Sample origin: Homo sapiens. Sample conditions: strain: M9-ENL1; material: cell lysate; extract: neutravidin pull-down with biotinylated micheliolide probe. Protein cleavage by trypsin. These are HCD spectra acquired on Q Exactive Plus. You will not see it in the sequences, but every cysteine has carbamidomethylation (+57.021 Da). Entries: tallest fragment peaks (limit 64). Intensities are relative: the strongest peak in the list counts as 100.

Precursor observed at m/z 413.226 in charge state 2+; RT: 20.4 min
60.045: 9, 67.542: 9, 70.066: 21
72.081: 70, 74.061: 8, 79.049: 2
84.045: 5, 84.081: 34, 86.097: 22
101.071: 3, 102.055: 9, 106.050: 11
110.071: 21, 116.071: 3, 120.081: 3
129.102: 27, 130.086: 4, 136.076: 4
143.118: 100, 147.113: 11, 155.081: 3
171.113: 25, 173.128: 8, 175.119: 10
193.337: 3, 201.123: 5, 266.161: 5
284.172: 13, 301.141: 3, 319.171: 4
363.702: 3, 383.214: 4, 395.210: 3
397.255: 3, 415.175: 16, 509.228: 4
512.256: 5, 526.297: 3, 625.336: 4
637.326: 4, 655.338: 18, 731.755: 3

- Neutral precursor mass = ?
  Evaluating 2 × (m/z − 1.00728) gives 824.437 Da.

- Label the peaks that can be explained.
  147.11	y(1) +K
284.17	y(2) +H
397.26	y(3) +L
526.30	y(4) +E
655.34	y(5) +E
171.11	b(2) +AV
129.10	y(1)-H2O
130.09	y(1)-NH3
266.16	y(2)-H2O
637.33	y(5)-H2O
319.17	y(5)-H2O++
143.12	a(2)
72.08	immonium V
84.05	immonium E-H2O
84.08	immonium K-NH3
86.10	immonium L/I
102.06	immonium E
110.07	immonium H

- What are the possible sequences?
  AVEELHK - 99%

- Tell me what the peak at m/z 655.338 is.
  The identity of the m/z 655.338 peak is y(5): the last 5 residues (EELHK), charge 1+.

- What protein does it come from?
  Nucleoprotein TPR (TPR, P12270), residues 306 to 312.

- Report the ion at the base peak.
  m/z 143.118: a(2), the first 2 residues (AV), charge 1+, minus CO.